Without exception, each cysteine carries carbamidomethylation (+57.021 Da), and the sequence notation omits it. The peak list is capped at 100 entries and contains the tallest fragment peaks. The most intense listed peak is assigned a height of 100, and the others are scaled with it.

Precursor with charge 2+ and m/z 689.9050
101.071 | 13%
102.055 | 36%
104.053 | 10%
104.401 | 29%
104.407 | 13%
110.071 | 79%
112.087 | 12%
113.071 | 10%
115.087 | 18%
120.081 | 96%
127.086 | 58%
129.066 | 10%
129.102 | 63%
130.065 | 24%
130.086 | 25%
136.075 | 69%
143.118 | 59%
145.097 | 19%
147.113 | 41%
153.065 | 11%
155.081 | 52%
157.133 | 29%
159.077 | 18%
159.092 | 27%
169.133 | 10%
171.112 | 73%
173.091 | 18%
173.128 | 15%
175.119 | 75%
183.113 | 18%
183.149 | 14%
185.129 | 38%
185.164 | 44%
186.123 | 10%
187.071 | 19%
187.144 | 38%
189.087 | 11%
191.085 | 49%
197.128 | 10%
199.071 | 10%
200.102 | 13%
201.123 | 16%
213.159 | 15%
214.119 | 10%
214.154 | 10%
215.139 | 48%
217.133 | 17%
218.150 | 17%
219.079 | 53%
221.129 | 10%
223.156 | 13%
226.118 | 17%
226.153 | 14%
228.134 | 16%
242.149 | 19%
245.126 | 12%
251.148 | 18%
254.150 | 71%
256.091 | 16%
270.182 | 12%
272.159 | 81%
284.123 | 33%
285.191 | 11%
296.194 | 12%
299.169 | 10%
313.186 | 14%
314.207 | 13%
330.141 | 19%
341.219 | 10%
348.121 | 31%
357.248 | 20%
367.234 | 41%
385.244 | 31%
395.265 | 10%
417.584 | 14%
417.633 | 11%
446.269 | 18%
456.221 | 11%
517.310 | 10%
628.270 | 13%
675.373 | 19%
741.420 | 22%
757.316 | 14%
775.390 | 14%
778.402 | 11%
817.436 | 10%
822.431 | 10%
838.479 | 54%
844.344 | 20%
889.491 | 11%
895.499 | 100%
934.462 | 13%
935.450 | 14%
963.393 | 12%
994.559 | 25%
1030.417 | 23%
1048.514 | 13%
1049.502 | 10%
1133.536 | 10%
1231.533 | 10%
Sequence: AVTLVGPPGAGQLAK (confidence 99%)
Calculated monoisotopic mass: 1377.7980 Da
Explained intensity: 32%
Bond coverage: 8 of 14
Source protein: NADP oxidoreductase coenzyme F420-dependent (L490_4044, A0ABR4RI20)
Position in protein: 171-185
Species: Bordetella bronchiseptica
Explained peaks:
ion	m/z
y1	147.113
y2	218.150
y8	741.420
y9	838.479
y10	895.499
y11	994.559
b2	171.112
b3	272.159
b4	385.244
y1-H2O	129.102
y1-NH3	130.086
y2-NH3	201.123
y3-NH3	314.207
b3-H2O	254.150
b4-H2O	367.234
a2	143.118
a4	357.248
internal PGA	226.118
internal LVG	270.182
internal GQL	299.169
internal QLA	313.186
immonium Q	101.071

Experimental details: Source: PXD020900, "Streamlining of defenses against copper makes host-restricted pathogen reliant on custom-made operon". Sample from Bordetella bronchiseptica. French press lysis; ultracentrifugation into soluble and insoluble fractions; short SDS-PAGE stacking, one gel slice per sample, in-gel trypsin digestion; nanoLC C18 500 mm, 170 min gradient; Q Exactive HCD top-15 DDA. Sample details: material: cells; medium: Stainer-Scholte medium. The proteins were cleaved with trypsin. Instrument of acquisition: Q Exactive.